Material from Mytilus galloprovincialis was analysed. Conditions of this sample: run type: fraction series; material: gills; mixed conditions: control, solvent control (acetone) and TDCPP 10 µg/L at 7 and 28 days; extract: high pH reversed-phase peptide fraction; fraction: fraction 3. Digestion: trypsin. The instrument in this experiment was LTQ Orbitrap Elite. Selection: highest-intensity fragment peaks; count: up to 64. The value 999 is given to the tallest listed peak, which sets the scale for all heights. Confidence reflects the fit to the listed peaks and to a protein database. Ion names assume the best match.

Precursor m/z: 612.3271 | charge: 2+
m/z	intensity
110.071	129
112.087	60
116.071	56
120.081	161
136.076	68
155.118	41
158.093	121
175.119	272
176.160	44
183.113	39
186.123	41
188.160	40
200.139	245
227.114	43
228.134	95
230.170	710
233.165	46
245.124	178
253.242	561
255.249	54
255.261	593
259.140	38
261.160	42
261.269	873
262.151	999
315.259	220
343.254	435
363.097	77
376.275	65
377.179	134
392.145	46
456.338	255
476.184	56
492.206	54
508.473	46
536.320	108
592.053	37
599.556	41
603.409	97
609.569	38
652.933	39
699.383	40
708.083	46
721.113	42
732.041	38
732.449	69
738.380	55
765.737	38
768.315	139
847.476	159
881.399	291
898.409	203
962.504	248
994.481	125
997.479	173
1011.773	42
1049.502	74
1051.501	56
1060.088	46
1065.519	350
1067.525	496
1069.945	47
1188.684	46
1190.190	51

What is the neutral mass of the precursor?
The expression (m/z − 1.00728) × 2 evaluates to 1222.640 Da.

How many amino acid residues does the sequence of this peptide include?
Length: 8 residues.

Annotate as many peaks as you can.
y1 +R at 175.119 | y2 +S at 262.151 | y3 +D at 377.179 | y4 +D at 492.206 | y6 +FE at 768.315 | y7 +I at 881.399 | b1 +(+229.16)-I at 343.254 | b2 +I at 456.338 | b3 +F at 603.409 | b4 +E at 732.449 | b5 +D at 847.476 | b6 +D at 962.504 | y1-NH3 at 158.093 | y2-NH3 at 245.124 | a1 at 315.259 | FED internal at 392.145 | R-NH3 immonium at 112.087 | F immonium at 120.081 | intact tag at 230.170

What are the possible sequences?
(+229.16)-IIFEDDSR (prob. 0.99)

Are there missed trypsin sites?
No missed cleavages.

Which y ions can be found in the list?
y1, y2, y3, y4, y6 and y7.